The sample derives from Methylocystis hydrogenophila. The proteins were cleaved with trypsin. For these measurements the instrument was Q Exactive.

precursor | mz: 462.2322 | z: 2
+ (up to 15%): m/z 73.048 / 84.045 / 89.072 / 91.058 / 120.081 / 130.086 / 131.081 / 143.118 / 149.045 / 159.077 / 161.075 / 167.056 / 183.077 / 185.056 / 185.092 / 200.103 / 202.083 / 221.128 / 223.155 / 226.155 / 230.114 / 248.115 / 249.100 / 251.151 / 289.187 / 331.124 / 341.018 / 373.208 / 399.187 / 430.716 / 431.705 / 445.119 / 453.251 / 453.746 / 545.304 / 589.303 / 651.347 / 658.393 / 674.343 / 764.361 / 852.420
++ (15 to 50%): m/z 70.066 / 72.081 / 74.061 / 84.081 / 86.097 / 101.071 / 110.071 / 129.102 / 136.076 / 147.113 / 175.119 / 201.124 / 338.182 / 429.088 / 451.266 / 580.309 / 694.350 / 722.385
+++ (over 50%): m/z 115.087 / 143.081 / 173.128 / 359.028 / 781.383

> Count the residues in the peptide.
The peptide has 8 residues.

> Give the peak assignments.
- y1 +R, 175.119
- y2 +Y, 338.182
- y3 +I, 451.266
- y4 +E, 580.309
- y5 +N, 694.350
- y6 +S, 781.383
- y7 +A, 852.420
- b2 +AA, 143.081
- b3 +S, 230.114
- y6-NH3, 764.361
- a2, 115.087
- int(SNE), 331.124
- immonium E-H2O, 84.045
- immonium L/I, 86.097
- immonium Y, 136.076

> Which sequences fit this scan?
AASNEIYR
Estimated confidence: 99%